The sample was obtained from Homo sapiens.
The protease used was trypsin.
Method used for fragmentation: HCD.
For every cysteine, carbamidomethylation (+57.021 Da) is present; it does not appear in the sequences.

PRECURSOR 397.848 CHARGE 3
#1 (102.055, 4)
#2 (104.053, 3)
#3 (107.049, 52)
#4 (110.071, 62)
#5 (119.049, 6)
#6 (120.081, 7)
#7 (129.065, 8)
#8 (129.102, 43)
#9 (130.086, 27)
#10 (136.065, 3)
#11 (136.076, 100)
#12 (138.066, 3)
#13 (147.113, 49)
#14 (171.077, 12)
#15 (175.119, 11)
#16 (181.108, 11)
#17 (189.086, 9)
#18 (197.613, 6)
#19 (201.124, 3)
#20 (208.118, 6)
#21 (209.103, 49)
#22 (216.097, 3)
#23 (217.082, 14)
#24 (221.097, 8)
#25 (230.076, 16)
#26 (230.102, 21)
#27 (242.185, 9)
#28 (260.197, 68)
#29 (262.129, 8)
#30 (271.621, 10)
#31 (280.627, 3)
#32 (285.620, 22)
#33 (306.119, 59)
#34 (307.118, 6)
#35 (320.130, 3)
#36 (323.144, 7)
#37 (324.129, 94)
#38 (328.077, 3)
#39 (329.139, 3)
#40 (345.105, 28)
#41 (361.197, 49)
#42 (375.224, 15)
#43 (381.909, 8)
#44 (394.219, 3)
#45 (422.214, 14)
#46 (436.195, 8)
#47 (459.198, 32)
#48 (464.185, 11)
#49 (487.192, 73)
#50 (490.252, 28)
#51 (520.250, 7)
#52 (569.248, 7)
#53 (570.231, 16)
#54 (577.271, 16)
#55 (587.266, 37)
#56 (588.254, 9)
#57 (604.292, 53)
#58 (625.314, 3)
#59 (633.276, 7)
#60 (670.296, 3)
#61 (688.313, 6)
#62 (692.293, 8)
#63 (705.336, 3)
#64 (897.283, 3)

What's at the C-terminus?
Lysine (K).

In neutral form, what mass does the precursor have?
1190.522 Da, i.e. (m/z − 1.00728) × 3.

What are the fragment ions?
147.113 y1 +K | 260.197 y2 +L | 375.224 y3 +D | 490.252 y4 +D | 604.292 y5 +N | 705.336 y6 +T | 209.103 b2 +HA | 324.129 b3 +D | 487.192 b4 +Y | 129.102 y1-H2O | 130.086 y1-NH3 | 242.185 y2-H2O | 587.266 y5-NH3 | 688.313 y6-NH3 | 306.119 b3-H2O | 570.231 b5-H2O | 285.620 b5-H2O^2 | 181.108 a2 | 459.198 a4 | 216.097 internal TN | 230.076 internal ND | 345.105 internal NDD | 110.071 imm H | 136.076 imm Y

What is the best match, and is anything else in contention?
HADYTNDDLK (99%)